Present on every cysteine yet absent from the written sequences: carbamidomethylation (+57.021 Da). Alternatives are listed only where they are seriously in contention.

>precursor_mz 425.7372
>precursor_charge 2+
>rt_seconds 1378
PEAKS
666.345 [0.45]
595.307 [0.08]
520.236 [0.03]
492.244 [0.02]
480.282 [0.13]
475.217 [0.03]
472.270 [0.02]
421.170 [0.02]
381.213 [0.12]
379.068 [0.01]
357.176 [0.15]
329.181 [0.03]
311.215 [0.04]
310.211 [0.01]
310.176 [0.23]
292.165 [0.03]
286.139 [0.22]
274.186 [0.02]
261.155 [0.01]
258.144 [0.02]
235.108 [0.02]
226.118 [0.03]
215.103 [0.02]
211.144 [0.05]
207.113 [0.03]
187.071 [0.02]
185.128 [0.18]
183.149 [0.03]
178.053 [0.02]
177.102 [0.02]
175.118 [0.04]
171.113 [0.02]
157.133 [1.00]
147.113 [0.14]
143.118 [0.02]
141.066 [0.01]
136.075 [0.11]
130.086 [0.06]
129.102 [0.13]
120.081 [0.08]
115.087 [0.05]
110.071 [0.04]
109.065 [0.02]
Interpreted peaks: 147.113 y1 +K, 310.176 y2 +Y, 381.213 y3 +A, 480.282 y4 +V, 595.307 y5 +D, 666.345 y6 +A, 185.128 b2 +AI, 129.102 y1-H2O, 130.086 y1-NH3, 292.165 y2-H2O, 157.133 a2, 143.118 int. VA-CO, 171.113 int. VA, 187.071 int. AD, 207.113 int. AY-CO, 215.103 int. DV, 235.108 int. AY, 286.139 int. ADV, 357.176 int. ADVA, 136.075 Imm-Y
Sequence: AIADVAYK 0.99
Modified residues: none
Formula: C39H63N9O12
Intensity explained: 82%
Cleavages seen: 6 of 7
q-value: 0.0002
Order not fixed by the main ion series: A1-I2

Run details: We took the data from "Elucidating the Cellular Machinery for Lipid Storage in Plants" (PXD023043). Sample from Nicotiana benthamiana. Sample conditions: material: leaf GFP affinity capture eluate; extract: GFP-Trap pull-down, in-gel trypsin digest. Enzyme used for proteolysis: trypsin. Note that the instrument was Q Exactive.